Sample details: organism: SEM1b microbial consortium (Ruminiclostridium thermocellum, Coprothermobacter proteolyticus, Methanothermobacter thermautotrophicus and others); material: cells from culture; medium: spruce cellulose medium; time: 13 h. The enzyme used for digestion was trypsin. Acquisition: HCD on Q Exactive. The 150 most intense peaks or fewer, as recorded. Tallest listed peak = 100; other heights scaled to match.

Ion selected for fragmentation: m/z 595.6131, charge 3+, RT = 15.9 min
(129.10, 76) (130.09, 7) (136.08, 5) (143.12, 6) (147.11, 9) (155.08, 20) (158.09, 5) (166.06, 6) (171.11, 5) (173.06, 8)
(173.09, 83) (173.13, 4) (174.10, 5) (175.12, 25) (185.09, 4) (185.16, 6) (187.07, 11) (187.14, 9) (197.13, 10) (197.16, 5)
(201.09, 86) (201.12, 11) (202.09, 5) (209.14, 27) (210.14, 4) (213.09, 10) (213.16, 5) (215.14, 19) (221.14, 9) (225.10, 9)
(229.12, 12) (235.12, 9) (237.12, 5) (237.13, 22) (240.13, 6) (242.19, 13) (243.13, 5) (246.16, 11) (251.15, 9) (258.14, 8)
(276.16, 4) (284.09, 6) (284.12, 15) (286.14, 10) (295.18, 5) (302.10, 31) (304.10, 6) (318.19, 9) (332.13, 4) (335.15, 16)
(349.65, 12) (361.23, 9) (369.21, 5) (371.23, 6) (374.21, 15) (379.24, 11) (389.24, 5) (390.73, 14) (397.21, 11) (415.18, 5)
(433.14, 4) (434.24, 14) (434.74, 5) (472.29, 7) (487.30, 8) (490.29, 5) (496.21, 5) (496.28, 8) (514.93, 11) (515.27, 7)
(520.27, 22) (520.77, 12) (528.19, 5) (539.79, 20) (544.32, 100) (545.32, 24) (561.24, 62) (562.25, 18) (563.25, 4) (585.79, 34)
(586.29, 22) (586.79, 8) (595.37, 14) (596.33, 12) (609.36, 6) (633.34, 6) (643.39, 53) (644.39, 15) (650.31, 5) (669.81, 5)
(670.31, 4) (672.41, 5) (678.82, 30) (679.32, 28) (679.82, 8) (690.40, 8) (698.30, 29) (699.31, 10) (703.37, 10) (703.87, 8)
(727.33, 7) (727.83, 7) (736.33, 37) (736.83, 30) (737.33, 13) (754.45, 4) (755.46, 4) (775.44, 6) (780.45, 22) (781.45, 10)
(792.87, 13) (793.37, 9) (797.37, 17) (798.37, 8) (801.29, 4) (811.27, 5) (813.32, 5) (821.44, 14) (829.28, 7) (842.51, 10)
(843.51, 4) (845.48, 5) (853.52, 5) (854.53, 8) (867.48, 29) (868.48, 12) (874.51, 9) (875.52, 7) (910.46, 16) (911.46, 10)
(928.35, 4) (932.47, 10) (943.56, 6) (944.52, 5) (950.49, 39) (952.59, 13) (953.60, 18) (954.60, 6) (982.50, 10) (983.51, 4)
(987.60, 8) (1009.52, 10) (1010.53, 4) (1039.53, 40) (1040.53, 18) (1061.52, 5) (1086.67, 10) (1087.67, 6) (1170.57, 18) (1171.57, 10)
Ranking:
  AEIDGEMGDSHVGLQAR	99%
Mods: none
Formula: C72H117N23O28S
Precursor mass error: +0.9 ppm
Matched intensity: 56%
Cleavages seen: 15 of 16
Neutral mass: 1783.817 Da
Fragment ions: int(GL-CO) at 143.12, y1-NH3 at 158.09, int(GL) at 171.11, int(DG) at 173.06, a2 at 173.09, a2 13C at 174.10, y1 at 175.12, int(GE) at 187.07, b2 at 201.09, int(ID-CO) at 201.12, b2 13C at 202.09, int(HV-CO) at 209.14, int(HV-CO) 13C at 210.14, int(EI-CO) at 215.14, int(SH) at 225.10, int(ID) at 229.12, int(HV) at 237.13, int(EI) at 243.13, y2 at 246.16, int(DGE-H2O) at 284.09, int(IDG) at 286.14, int(DGE) at 302.10, int(MGD) at 304.10, y3 at 374.21, y7 2+ at 390.73, int(EIDG) at 415.18, int(DGEM) at 433.14, y8 2+ at 434.24, y8 2+ 13C at 434.74, y4 at 487.30, y10 2+ at 520.27, y10 2+ 13C at 520.77, y5 at 544.32, y5 13C at 545.32, y11 2+ at 585.79, y11 2+ 13C at 586.29, y11 2+ 13C2 at 586.79, y6 at 643.39, y6 13C at 644.39, y12 2+ at 650.31, y13-H2O 2+ at 669.81, y13-H2O 2+ 13C at 670.31, y13 2+ at 678.82, y13 2+ 13C at 679.32, y13 2+ 13C2 at 679.82, y14-H2O 2+ at 727.33, y14-H2O 2+ 13C at 727.83, y14 2+ at 736.33, y14 2+ 13C at 736.83, y14 2+ 13C2 at 737.33, y7 at 780.45, y7 13C at 781.45, y15 2+ at 792.87, y15 2+ 13C at 793.37, y8 at 867.48, y8 13C at 868.48, y9 at 982.50, y9 13C at 983.51, y10 at 1039.53, y10 13C at 1040.53, y11 at 1170.57, y11 13C at 1171.57